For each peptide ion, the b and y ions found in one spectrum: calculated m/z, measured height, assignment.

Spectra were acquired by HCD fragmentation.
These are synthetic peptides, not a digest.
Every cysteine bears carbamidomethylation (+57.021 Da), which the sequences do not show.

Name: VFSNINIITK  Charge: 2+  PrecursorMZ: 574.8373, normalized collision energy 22
147.1128 4 y1
247.1441 51 b2
248.1605 8 y2
334.1761 6 b3
361.2445 6 y3
448.2191 2 b4
451.7689 4 y8 2+
474.3286 2 y4
525.3031 18 y9 2+
561.3031 4 b5
588.3715 17 y5
701.4556 8 y6
788.4301 2 b7
815.4985 11 y7
901.5142 2 b8
902.5306 100 y8
1049.5990 10 y9

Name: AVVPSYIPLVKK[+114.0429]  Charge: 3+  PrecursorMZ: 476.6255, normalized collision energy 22
171.1128 37 b2
261.1557 3 y1
270.1812 22 b3
349.7316 27 y5 2+
389.2507 4 y2
488.3191 5 y3
579.8477 100 y9 2+
601.4032 3 y4
617.3293 10 b6
629.3819 25 y10 2+
698.4559 64 y5
730.4134 5 b7
811.5400 4 y6
974.6033 3 y7
1061.6354 3 y8

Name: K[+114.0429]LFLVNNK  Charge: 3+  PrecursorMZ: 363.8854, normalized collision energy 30
147.1128 25 y1
261.1557 54 y2
294.1792 8 y5 2+
356.2292 37 b2
375.1987 85 y3
474.2671 100 y4
503.2976 60 b3
587.3511 66 y5
616.3817 7 b4
734.4196 16 y6

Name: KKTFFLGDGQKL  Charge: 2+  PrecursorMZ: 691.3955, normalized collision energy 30
132.1019 11 y1
257.1972 67 b2
260.1969 67 y2
358.2449 17 b3
445.2769 44 y4
505.3133 22 b4
617.3253 78 y6
625.8482 72 b11 2+
627.3481 39 y11 2+
652.3817 22 b5
730.4094 33 y7
765.4658 39 b6
822.4872 11 b7
877.4778 28 y8
937.5142 44 b8
994.5356 17 b9
1024.5463 28 y9
1122.5942 67 b10
1125.5939 100 y10
1253.6888 17 y11

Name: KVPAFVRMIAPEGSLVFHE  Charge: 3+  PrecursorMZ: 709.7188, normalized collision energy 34
148.0604 12 y1
228.1707 24 b2
285.1194 100 y2
432.1878 54 y3
507.7482 17 y9 2+
531.2562 15 y4
644.3402 5 y5
731.3723 2 y6
742.4081 5 b14 2+
788.3937 15 y7
792.9138 7 y14 2+
866.4480 12 y15 2+
901.9666 12 y16 2+
917.4363 7 y8
950.4929 61 y17 2+
1000.0271 5 y18 2+
1014.4891 17 y9
1085.5262 7 y10

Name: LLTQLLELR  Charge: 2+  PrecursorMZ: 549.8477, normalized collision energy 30
175.1190 5 y1
227.1754 37 b2
288.2030 15 y2
328.2231 8 b3
386.2398 2 y6 2+
417.2456 15 y3
436.7636 11 y7 2+
456.2816 5 b4
493.3057 2 y8 2+
530.3297 39 y4
569.3657 3 b5
643.4138 46 y5
771.4723 30 y6
872.5200 100 y7
985.6041 9 y8

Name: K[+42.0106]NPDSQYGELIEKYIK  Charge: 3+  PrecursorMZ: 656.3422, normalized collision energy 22
147.1128 1 y1
285.1557 25 b2
628.3503 1 y10 2+
680.3978 1 y5
712.3260 1 b6
735.8956 3 y12 2+
793.4091 1 y13 2+
841.9354 100 y14 2+
854.4149 1 b14 2+
898.9569 6 y15 2+

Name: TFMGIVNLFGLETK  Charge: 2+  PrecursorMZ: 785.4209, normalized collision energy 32
147.1128 44 y1
248.1605 24 y2
249.1234 100 b2
377.2031 19 y3
380.1638 9 b3
437.1853 23 b4
490.2871 12 y4
547.3086 54 y5
550.2694 8 b5
649.3378 4 b6
694.3770 58 y6
763.3807 11 b7
807.4611 25 y7
921.5040 60 y8
1020.5724 74 y9
1133.6565 14 y10
1190.6780 49 y11
1321.7184 33 y12

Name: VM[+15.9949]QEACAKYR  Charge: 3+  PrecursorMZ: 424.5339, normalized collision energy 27
175.1190 7 y1
247.1111 20 b2
269.1608 2 y4 2+
338.1823 18 y2
349.1761 10 y5 2+
375.1697 3 b3
384.6947 25 y6 2+
449.2160 22 y7 2+
466.2773 15 y3
513.2453 63 y8 2+
537.3143 20 y4
586.7630 100 y9 2+
697.3450 13 y5
768.3821 22 y6
897.4247 13 y7

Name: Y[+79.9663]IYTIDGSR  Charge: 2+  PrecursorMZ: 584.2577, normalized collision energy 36
175.1190 16 y1
262.1510 4 y2
319.1725 100 y3
357.1210 13 b2
434.1994 26 y4
520.1843 11 b3
547.2834 18 y5
621.2320 2 b4
648.3311 46 y6
811.3945 16 y7
924.4785 2 y8

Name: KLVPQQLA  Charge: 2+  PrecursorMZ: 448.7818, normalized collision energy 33
203.1390 23 y2
242.1863 12 b2
283.6867 26 b5 2+
331.1976 7 y3
341.2547 100 b3
347.7159 4 b6 2+
438.3075 7 b4
459.2562 3 y4
556.3090 30 y5
566.3661 50 b5
655.3774 3 y6
694.4246 59 b6
807.5087 4 b7

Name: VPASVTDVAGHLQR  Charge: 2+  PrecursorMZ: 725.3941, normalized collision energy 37
175.1190 23 y1
197.1284 39 b2
268.1656 15 b3
303.1775 11 y2
355.1976 26 b4
390.7274 3 y7 2+
416.2616 12 y3
448.2408 1 y8 2+
454.2660 4 b5
498.7647 6 y9 2+
548.2989 2 y10 2+
553.3205 6 y4
591.8149 5 y11 2+
610.3420 36 y5
627.3335 3 y12 2+
670.3406 6 b7
675.8599 14 y13 2+
681.3791 53 y6
780.4475 61 y7
895.4744 40 y8
996.5221 100 y9
1095.5906 26 y10
1182.6226 40 y11
1253.6597 39 y12
1350.7124 6 y13

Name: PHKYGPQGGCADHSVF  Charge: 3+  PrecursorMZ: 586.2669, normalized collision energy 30
166.0863 65 y1
235.1190 91 b2
265.1547 30 y2
340.6794 13 b6 2+
363.2139 13 b3
404.7086 22 b7 2+
433.2194 13 b8 2+
526.2772 17 b4
541.7454 9 b10 2+
577.2640 17 b11 2+
583.2987 13 b5
587.7509 9 y11 2+
634.7775 100 b12 2+
675.3097 9 y6
703.3069 57 b13 2+
746.8229 48 b14 2+
761.8408 65 y14 2+
796.3572 26 b15 2+
808.4100 9 b7
830.3702 87 y15 2+
835.3403 13 y7
892.3618 13 y8
949.3832 48 y9
1268.5477 9 b12